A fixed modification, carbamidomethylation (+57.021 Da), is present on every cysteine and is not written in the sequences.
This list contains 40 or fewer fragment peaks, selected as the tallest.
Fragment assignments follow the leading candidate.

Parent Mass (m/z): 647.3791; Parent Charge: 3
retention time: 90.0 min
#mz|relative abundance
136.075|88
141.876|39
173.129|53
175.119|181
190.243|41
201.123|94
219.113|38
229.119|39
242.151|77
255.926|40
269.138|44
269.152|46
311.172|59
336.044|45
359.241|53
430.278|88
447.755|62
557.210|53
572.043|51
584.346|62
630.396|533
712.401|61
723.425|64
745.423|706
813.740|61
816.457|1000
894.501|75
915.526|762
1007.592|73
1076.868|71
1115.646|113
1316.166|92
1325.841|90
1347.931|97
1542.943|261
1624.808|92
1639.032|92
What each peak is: internal-LS-CO (173.129), y1 (175.119), internal-LS (201.123), b2 (242.151), y3 (359.241), y4 (430.278), b6 (584.346), y6 (630.396), b8 (712.401), y7 (745.423), y8 (816.457), b10-H2O (894.501), y9 (915.526), b11-H2O (1007.592), y11 (1115.646)
Top candidate: IQATGIAGLSIVADSLAAIR
Match probability: 0.99
Mods: none
Formula: C85H150N24O27
Mass error: +2.7 ppm
Share of listed intensity explained: 72%
Observed mass: 1939.115 Da
Order not shown by the fragments: I1-Q2, A3-I6, A7-G8, S10-I11, S15-L16, A18-I19

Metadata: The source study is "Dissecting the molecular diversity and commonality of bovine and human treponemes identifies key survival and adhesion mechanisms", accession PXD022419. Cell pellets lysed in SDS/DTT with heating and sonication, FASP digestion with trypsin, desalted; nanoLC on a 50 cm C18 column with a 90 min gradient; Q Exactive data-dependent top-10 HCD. The sample was digested using trypsin. Spectrometer: Q Exactive.